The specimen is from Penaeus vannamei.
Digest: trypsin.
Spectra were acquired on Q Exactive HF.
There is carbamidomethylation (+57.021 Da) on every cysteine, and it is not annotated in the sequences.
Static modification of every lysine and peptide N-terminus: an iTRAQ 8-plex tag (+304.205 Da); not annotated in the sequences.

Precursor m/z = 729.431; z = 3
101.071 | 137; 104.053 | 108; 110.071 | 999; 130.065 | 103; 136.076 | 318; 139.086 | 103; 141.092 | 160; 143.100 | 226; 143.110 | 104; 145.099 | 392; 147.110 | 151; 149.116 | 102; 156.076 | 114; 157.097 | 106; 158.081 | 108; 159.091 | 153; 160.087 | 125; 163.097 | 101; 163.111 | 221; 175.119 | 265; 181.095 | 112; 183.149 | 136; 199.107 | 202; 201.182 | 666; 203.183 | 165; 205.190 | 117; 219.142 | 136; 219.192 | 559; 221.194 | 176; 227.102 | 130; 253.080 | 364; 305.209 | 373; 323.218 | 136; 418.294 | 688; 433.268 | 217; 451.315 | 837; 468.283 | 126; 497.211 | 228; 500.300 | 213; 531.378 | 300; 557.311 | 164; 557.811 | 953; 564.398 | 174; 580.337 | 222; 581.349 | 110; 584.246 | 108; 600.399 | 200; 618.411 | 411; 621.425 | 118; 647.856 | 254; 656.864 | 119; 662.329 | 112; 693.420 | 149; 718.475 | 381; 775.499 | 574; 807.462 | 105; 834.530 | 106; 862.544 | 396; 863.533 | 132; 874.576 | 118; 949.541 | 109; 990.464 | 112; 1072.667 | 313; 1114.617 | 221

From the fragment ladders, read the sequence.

Precursor neutral mass is 2185.271 Da (m/z 729.431, charge state 3+).

Reading the y ions from the C-terminus, with water plus a proton (19.018) as the start:
y1 451.315: +432.297 = K(+304.21)
y2 564.398: +113.083 = L/I
y3 621.425: +57.027 = G
y4 718.475: +97.050 = P
y5 775.499: +57.024 = G
y6 874.576: +99.077 = V
y8 1072.667: +198.091 = a gap that could be P + T
Delta (MH+ - last y): 1113.61 = a gap, not read here

The b-ion series, read from the N-terminus, with a start of 1.007 (one proton):
b1 418.294: +417.287 = L/I with the terminal +304.21
b2 531.378: +113.084 = L/I
b3 618.411: +87.033 = S
b5 862.544: +244.133 = a gap that could be F + P, or L/I + M
b7 1114.617: +252.073 = a gap that could be D + H

Reading, N- to C-terminus: LLS{244.133}{252.073}{198.091}VGPGLK (unresolved stretches are given as masses). L is written for L/I.

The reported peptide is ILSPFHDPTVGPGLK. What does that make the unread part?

244.133: PF, 244.121 by calculation
252.073: HD, 252.086 by calculation
198.091: PT, 198.100 by calculation
Total: 2185.272 Da calculated, 2185.271 Da from the precursor.

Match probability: 99%
Annotated peaks: 110.071 [Imm-H]; 157.097 [internal VG]; 181.095 [internal PT-H2O]; 199.107 [internal PT]; 418.294 [b1]; 451.315 [y1]; 497.211 [internal PFHD]; 500.300 [b6++]; 531.378 [b2]; 557.811 [b7++]; 564.398 [y2]; 600.399 [b3-H2O]; 618.411 [b3]; 621.425 [y3]; 647.856 [b9-H2O++]; 656.864 [b9++]; 718.475 [y4]; 775.499 [y5]; 862.544 [b5]; 874.576 [y6]; 1072.667 [y8]; 1114.617 [b7]